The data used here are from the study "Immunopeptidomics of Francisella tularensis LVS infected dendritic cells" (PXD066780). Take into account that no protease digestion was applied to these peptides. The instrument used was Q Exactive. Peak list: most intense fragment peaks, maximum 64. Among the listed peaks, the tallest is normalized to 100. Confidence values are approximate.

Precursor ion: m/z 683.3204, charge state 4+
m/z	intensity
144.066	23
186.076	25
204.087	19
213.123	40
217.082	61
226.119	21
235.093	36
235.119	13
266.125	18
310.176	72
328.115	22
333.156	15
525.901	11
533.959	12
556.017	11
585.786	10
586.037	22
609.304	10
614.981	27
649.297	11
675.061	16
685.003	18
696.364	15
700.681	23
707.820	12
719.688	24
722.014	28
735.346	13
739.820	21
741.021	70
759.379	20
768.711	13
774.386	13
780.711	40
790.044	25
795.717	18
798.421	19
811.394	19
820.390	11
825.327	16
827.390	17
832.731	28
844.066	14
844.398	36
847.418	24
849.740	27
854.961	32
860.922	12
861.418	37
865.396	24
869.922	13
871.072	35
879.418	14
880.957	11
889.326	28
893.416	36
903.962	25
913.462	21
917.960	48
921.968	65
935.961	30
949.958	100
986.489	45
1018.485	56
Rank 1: [Gln->pyro-Glu]-QEM[Oxidation]EKEDRRYNPPIIHQGFQDT, very high, 99%
PTMs: cyclisation to pyroglutamate on the N-terminus and oxidation on M3
Chemical formula: C117H176N34O40S
Calculated mass: 2729.2504 Da
Mass error: +0.8 ppm
Backbone bonds with an ion: 11 of 21
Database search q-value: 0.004
Protein: C-C motif chemokine 6 (Ccl6, P27784)
Observed mass: 2729.252 Da
Stretches of unproven order: Q1-D7, R8-N11, P13-I14
Identified fragments: 235.093 y2+ +DT | 889.326 b7+ | 739.820 b11++ | 525.901 b12+++ +P | 893.416 b14++ +PI | 949.958 b15++ +I | 1018.485 b16++ +H | 722.014 b17+++ +Q | 741.021 b18+++ +G | 790.044 b19+++ +F | 832.731 b20+++ +Q | 871.072 b21+++ +D | 217.082 y2-H2O+ | 825.327 b7-CH4SO+ | 333.156 int QGF